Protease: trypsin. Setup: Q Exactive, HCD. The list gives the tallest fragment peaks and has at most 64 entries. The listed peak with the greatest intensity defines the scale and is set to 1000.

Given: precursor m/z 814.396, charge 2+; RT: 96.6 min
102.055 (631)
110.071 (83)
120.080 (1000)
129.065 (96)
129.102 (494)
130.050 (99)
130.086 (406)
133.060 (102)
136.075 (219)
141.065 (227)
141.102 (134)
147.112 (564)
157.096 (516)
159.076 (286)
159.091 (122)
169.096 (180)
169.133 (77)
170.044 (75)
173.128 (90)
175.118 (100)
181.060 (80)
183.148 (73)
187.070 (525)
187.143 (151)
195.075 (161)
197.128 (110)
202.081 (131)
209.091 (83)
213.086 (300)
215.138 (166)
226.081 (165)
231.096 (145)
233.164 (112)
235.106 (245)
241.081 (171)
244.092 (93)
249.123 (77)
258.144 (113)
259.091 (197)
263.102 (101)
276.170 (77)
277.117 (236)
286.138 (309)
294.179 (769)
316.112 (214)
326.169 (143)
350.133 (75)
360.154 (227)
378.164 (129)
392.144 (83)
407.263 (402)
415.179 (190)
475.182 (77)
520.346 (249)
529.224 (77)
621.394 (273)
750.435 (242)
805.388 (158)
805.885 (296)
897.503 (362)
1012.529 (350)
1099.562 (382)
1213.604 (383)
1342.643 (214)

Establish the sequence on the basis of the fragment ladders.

The precursor is at m/z 814.396, its charge is 2+, and its neutral mass is 1626.777 Da.

Series: y; read from: C-terminus; start: water plus a proton (19.018):
y1 147.112: +128.094 = K
y2 294.179: +147.067 = F
y3 407.263: +113.084 = L/I
y4 520.346: +113.083 = L/I
y5 621.394: +101.048 = T
y6 750.435: +129.041 = E
y7 897.503: +147.068 = F
y8 1012.529: +115.026 = D
y9 1099.562: +87.033 = S
y10 1213.604: +114.042 = N
y11 1342.643: +129.039 = E
From the final y ion to the full peptide (MH+): 285.14 = a gap consistent with E + R, or V + W

For the b series, read from the N-terminus and start from a proton (1.007):
b 157.096: +156.089 = a gap consistent with R, or G + V
b 286.138: +129.042 = E
b 415.179: +129.041 = E
b 529.224: +114.045 = N

What the steps support is [gap 156.089]EENSDFETLLFK; they leave the rest open. Any L could be I.

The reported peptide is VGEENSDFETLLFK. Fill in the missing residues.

- VG: calculated 156.090, observed 156.089
Its calculated mass is 1626.778 Da, and the precursor gives 1626.777.

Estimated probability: 99%
Ion assignments: {"147.112": "y1", "294.179": "y2", "407.263": "y3", "520.346": "y4", "621.394": "y5", "750.435": "y6", "897.503": "y7", "1012.529": "y8", "1099.562": "y9", "1213.604": "y10", "1342.643": "y11", "157.096": "b2", "286.138": "b3", "415.179": "b4", "529.224": "b5", "130.086": "y1-NH3", "276.170": "y2-H2O", "129.102": "a2", "258.144": "a3", "805.388": "precursor-H2O++", "805.885": "precursor-NH3++", "159.076": "internal GE-CO", "187.070": "internal GE", "187.143": "internal TL-CO", "197.128": "internal TL-H2O", "202.081": "internal NS", "213.086": "internal ET-H2O", "215.138": "internal TL", "226.081": "internal EN-H2O", "231.096": "internal ET", "235.106": "internal DF-CO", "241.081": "internal EE-H2O", "244.092": "internal EN", "249.123": "internal FE-CO", "259.091": "internal EE", "263.102": "internal DF", "277.117": "internal FE", "316.112": "internal GEE", "350.133": "internal SDF", "360.154": "internal FET-H2O", "378.164": "internal FET", "392.144": "internal DFE", "102.055": "Imm-E", "120.080": "Imm-F"}